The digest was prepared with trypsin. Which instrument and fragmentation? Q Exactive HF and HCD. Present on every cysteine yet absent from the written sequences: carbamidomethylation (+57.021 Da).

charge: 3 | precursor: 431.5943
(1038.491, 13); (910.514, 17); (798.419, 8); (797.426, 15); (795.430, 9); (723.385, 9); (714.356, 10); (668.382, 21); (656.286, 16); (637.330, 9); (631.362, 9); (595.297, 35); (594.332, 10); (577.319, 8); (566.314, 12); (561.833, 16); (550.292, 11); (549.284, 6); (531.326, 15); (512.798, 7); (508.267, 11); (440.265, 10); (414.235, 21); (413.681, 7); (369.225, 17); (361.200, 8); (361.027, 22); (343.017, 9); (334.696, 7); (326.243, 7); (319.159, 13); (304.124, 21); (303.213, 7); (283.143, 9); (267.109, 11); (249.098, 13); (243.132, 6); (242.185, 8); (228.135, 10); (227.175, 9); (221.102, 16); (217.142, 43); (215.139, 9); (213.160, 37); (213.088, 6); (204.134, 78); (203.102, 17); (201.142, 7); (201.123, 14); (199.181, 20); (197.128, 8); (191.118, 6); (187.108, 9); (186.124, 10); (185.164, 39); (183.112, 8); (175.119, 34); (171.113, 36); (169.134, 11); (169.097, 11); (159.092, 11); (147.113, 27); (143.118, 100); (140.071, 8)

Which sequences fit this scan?
AVVLLEHVERK
Posterior probability: 0.99

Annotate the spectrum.
a2 at 143.118; y1 at 147.113; b2 at 171.113; a3 at 242.185; y2 at 303.213; int. VLL at 326.243; y5 2+ at 334.696; y4 at 531.326; y9 2+ at 561.833; y5 at 668.382; y6 at 797.426; y7 at 910.514

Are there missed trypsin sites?
missed=1; after R10.

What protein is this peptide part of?
Long-chain-fatty-acid--CoA ligase (ACSL6, A0A3Q1NEA4), residues 231 to 241.

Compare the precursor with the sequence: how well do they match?
The expected m/z is 431.5943, making the error -0.1 ppm.

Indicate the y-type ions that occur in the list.
y1, y2, y4, y5, y6, y7 and y9.